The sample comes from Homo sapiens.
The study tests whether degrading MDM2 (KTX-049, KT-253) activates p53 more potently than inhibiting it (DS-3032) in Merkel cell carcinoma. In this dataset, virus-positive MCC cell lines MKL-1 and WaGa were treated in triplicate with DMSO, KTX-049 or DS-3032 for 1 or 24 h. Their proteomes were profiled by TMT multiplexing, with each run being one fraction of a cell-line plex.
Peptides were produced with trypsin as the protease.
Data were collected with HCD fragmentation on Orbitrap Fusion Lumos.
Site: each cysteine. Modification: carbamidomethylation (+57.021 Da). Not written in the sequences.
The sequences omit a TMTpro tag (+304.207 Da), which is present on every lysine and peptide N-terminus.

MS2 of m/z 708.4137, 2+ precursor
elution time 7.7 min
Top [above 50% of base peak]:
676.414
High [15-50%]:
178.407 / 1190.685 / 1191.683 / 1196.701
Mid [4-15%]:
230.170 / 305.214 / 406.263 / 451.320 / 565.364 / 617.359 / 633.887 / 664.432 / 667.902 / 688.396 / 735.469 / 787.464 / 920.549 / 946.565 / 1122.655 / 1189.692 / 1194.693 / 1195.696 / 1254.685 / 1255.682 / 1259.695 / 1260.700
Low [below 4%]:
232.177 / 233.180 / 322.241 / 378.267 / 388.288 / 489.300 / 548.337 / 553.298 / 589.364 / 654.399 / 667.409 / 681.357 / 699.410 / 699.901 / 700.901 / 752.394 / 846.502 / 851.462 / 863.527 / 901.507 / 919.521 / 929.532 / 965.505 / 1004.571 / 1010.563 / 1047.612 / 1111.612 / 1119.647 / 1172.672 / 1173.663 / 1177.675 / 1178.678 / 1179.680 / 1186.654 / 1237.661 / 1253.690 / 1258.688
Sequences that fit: {"TM(ox)QAVNK": "very strong"}
Modifications: oxidation on M2
Elemental formula: C48[13C]14H108N12[15N]4O18S
Protein's organism: Homo sapiens
Marked peaks:
451.32 → y1+ +K
565.36 → y2+ +N
664.43 → y3+ +V
735.47 → y4+ +A
863.53 → y5+ +Q
1010.56 → y6+ +M(ox)
406.26 → b1+ +T
553.30 → b2+ +M(ox)
681.36 → b3+ +Q
752.39 → b4+ +A
851.46 → b5+ +V
965.51 → b6+ +N
548.34 → y2-NH3+
846.50 → y5-NH3+
946.57 → y6-CH4SO+
489.30 → b2-CH4SO+
617.36 → b3-CH4SO+
688.40 → b4-CH4SO+
787.46 → b5-CH4SO+
901.51 → b6-CH4SO+
378.27 → a1+
676.41 → parent-CH4SO++
699.41 → parent-H2O++
699.90 → parent-NH3++
305.21 → tag ion